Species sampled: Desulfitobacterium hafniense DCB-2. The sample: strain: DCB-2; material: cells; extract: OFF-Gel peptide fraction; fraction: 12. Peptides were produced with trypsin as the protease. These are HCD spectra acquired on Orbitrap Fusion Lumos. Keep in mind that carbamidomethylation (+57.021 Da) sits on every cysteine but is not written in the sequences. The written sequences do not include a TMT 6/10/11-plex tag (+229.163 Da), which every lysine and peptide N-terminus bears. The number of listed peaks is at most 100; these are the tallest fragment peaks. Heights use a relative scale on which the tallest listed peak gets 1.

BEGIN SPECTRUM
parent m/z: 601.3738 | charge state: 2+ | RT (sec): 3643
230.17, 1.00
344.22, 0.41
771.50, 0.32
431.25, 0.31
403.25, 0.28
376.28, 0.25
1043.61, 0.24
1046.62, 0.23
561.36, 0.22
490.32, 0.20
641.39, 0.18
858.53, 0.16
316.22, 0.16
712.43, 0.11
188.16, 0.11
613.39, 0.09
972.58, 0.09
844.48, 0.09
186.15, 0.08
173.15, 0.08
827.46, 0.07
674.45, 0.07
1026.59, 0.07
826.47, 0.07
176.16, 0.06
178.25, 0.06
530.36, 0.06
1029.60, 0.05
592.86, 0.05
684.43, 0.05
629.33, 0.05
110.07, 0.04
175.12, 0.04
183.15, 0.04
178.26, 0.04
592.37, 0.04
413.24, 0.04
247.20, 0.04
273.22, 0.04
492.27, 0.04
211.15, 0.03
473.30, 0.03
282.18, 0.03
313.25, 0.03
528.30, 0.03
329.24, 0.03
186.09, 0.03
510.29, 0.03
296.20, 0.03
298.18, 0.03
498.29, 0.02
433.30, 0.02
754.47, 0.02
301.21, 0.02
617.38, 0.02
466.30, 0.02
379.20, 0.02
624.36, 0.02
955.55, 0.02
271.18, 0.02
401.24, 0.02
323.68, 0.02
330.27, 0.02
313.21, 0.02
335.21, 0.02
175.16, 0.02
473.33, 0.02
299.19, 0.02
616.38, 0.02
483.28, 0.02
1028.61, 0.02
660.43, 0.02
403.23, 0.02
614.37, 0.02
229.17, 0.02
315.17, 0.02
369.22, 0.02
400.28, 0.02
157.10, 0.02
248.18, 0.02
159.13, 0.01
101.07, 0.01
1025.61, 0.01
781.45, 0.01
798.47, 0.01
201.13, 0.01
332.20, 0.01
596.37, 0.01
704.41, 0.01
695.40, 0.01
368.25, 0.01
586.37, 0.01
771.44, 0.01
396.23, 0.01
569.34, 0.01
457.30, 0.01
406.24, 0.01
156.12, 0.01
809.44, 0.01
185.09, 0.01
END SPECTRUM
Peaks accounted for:
y1	376.28
y2	490.32
y3	561.36
y4	674.45
y5	771.50
y6	858.53
b1	344.22
b2	431.25
b3	528.30
b4	641.39
b5	712.43
b6	826.47
y2-NH3	473.30
y5-NH3	754.47
b2-H2O	413.24
b3-H2O	510.29
b4-NH3	624.36
b5-NH3	695.40
b6-NH3	809.44
a1	316.22
a2	403.25
a4	613.39
a5	684.43
a6	798.47
prec-H2O++	592.37
prec-NH3++	592.86
internal SP-CO	157.10
internal PL-CO	183.15
internal SP	185.09
internal AN	186.09
internal PL	211.15
internal PLA	282.18
internal SPL	298.18
internal SPLA	369.22
internal PLAN	396.23
cleaved tag	230.17
Peptide matches:
#1 NSPLANK	firm, 99%
Chemical formula: C47[13C]8H94N12[15N]2O15
Precursor mass error: +8.2 ppm
Explained intensity: 65%
Backbone bonds with an ion: 6 of 6
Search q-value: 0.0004
Organism: Desulfitobacterium hafniense
Measured neutral mass: 1200.733 Da
Stretches of unproven order: none